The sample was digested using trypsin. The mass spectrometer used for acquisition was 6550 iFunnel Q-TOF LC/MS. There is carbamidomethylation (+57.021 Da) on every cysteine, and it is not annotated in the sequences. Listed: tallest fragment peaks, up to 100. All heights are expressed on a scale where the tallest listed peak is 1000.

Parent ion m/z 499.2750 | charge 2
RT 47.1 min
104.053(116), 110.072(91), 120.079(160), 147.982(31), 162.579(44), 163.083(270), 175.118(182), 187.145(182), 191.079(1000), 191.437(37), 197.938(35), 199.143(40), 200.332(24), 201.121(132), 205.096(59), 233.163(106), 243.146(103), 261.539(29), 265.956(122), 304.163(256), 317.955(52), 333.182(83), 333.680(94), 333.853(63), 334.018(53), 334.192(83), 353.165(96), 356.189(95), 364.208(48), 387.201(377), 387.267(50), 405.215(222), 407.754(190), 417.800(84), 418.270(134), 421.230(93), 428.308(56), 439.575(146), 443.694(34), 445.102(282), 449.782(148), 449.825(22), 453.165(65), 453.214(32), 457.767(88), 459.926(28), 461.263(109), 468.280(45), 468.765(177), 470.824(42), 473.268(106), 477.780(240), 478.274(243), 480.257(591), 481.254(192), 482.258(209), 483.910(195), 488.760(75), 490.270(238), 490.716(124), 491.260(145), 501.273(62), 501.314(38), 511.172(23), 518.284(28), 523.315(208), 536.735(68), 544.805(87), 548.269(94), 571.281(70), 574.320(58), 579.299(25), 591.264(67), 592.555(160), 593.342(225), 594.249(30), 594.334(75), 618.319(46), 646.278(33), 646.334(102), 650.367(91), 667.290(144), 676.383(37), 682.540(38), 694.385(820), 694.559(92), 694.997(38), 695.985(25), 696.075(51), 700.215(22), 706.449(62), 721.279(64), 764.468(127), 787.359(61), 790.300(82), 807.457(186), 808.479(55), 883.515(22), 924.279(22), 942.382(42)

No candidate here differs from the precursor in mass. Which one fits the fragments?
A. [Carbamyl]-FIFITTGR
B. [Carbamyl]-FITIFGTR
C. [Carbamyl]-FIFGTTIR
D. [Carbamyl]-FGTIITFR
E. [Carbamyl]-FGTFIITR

[Carbamyl]-FITIFGTR (B). Number of matched b and y ions: 6 for A, 9 for B, 5 for C, 3 for D and 3 for E.

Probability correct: 90%
Fragment annotation:
- 120.079: imm(F)
- 163.083: a1
- 175.118: y1
- 191.079: b1
- 304.163: b2
- 333.182: y3
- 387.201: b3-H2O
- 405.215: b3
- 480.257: y4
- 490.270: p-H2O^2
- 518.284: b4
- 593.342: y5
- 676.383: y6-H2O
- 694.385: y6
- 807.457: y7